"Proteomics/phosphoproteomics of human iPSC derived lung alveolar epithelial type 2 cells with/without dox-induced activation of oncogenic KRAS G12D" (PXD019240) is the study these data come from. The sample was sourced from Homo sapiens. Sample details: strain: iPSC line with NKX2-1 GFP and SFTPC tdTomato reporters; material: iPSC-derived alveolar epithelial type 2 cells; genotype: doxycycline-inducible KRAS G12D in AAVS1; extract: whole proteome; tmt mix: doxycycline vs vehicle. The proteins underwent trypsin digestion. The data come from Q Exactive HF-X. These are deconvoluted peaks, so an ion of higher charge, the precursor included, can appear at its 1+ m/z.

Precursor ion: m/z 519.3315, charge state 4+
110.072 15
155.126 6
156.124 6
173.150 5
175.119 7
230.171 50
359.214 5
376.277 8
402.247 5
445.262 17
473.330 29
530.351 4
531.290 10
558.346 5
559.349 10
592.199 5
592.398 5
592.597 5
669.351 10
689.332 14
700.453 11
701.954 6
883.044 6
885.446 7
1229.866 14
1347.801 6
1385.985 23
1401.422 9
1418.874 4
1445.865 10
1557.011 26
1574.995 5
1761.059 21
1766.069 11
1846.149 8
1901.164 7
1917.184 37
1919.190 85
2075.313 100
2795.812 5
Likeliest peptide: (+229.16)-EQSDVK(+229.16)K(+229.16)VPK(+229.16)
P(correct): 90%
PTMs: a TMT 6/10/11-plex tag on the N-terminus, a TMT 6/10/11-plex tag on K6, a TMT 6/10/11-plex tag on K7 and a TMT 6/10/11-plex tag on K10
Chemical formula: C82[13C]16H168N18[15N]4O25
Precursor error: -0.0 ppm
Matched intensity: 20%
Bonds covered: 4 of 9
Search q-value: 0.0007
Protein: UAP56-interacting factor (FYTTD1, Q96QD9)
Protein's organism: Homo sapiens
Order taken from the database: Q2-D4, V5-V8
Identified fragments:
110.072 15 none
155.126 6 none
156.124 6 none
173.150 5 none
175.119 7 none
230.171 50 intact tag
359.214 5 b1
376.277 8 y1
402.247 5 none
445.262 17 none
473.330 29 y2
530.351 4 none
531.290 10 none
558.346 5 none
559.349 10 none
592.199 5 none
592.398 5 none
592.597 5 none
669.351 10 none
689.332 14 b4
700.453 11 none
701.954 6 none
883.044 6 none
885.446 7 none
1229.866 14 none
1347.801 6 none
1385.985 23 y6
1401.422 9 none
1418.874 4 none
1445.865 10 none
1557.011 26 none
1574.995 5 none
1761.059 21 none
1766.069 11 none
1846.149 8 none
1901.164 7 none
1917.184 37 none
1919.190 85 none
2075.313 100 none
2795.812 5 none